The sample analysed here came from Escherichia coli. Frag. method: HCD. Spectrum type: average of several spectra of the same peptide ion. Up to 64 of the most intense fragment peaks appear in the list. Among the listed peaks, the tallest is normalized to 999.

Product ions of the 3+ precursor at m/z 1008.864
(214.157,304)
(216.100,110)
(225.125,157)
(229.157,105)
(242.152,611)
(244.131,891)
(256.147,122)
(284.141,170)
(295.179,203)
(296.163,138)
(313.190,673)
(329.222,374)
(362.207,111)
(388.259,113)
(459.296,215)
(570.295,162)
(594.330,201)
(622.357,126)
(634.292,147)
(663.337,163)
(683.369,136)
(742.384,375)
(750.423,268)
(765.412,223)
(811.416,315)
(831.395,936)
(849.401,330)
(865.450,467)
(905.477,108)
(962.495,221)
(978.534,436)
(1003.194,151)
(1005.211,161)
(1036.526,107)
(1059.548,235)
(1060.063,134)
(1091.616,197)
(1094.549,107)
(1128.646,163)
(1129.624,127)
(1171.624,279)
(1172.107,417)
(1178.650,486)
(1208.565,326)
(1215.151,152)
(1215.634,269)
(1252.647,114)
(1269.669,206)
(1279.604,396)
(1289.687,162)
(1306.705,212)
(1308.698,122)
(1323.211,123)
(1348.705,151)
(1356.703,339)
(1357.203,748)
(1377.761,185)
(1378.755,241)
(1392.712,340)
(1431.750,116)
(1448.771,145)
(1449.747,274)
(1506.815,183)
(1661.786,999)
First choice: QLAPWSPQPDKAEKAAQSLLDQYAQLK [0.99]
PTMs: none
Formula: C136H214N36O42
Order taken from the database: Q1-L2, P4-W5, P7-A15, Q25-K27
Peaks accounted for:
(214.157,304) <a2+>
(216.100,110) <?>
(225.125,157) <b2-NH3+>
(229.157,105) <?>
(242.152,611) <b2+>
(244.131,891) <?>
(256.147,122) <?>
(284.141,170) <?>
(295.179,203) <b3-H2O+>
(296.163,138) <b3-NH3+>
(313.190,673) <b3+>
(329.222,374) <?>
(362.207,111) <?>
(388.259,113) <y3+>
(459.296,215) <y4+>
(570.295,162) <?>
(594.330,201) <?>
(622.357,126) <y5+>
(634.292,147) <?>
(663.337,163) <?>
(683.369,136) <b6+>
(742.384,375) <?>
(750.423,268) <y6+>
(765.412,223) <?>
(811.416,315) <?>
(831.395,936) <?>
(849.401,330) <?>
(865.450,467) <y7+>
(905.477,108) <?>
(962.495,221) <?>
(978.534,436) <y8+>
(1003.194,151) <p-NH3+++>
(1005.211,161) <?>
(1036.526,107) <?>
(1059.548,235) <?>
(1060.063,134) <?>
(1091.616,197) <y9+>
(1094.549,107) <?>
(1128.646,163) <?>
(1129.624,127) <?>
(1171.624,279) <y21++>
(1172.107,417) <y21++ iso1>
(1178.650,486) <y10+>
(1208.565,326) <?>
(1215.151,152) <y22++>
(1215.634,269) <y22++ iso1>
(1252.647,114) <?>
(1269.669,206) <?>
(1279.604,396) <?>
(1289.687,162) <y11-NH3+>
(1306.705,212) <y11+>
(1308.698,122) <?>
(1323.211,123) <?>
(1348.705,151) <?>
(1356.703,339) <y24++>
(1357.203,748) <y24++ iso1>
(1377.761,185) <y12+>
(1378.755,241) <y12+ iso1>
(1392.712,340) <?>
(1431.750,116) <y13-NH3+>
(1448.771,145) <?>
(1449.747,274) <?>
(1506.815,183) <?>
(1661.786,999) <?>